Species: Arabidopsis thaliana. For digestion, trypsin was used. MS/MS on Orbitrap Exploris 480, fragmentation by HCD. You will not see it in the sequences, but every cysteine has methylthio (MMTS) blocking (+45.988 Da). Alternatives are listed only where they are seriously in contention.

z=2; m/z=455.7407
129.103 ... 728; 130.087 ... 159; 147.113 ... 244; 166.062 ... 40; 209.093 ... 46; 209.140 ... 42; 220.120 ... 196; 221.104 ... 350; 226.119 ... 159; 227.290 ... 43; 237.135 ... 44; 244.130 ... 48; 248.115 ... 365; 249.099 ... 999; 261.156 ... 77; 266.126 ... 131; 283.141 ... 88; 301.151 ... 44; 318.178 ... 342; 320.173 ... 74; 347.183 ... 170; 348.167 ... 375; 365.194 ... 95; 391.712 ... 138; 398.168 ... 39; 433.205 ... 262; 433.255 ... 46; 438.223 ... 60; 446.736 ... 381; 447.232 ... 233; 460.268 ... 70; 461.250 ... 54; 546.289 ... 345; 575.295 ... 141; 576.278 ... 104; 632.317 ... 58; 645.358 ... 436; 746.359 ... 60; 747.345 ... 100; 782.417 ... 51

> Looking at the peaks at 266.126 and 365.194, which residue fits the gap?
The match is valine (V): gap 99.068, residue mass 99.068.

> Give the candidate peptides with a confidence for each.
QHVIDGNK
Confidence: 99%
Other candidates: none found

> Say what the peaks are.
y1 147.11
y2 261.16
y3 318.18
y4 433.21
y5 546.29
y6 645.36
y7 782.42
y7(2+) 391.71
b2 266.13
b3 365.19
y1-H2O 129.10
y1-NH3 130.09
y2-NH3 244.13
y3-NH3 301.15
b2-H2O 248.12
b2-NH3 249.10
b3-H2O 347.18
b3-NH3 348.17
b4-H2O 460.27
b4-NH3 461.25
b5-H2O 575.30
b5-NH3 576.28
b6-H2O 632.32
b7-H2O 746.36
b7-NH3 747.35
precursor-H2O(2+) 446.74
precursor-NH3(2+) 447.23
int(HV-CO) 209.14
int(HV) 237.14

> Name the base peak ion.
m/z 249.099, ion b2-NH3, the first 2 residues (QH), charge 1+ after loss of ammonia.

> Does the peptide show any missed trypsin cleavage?
None were missed.

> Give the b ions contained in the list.
b2 and b3.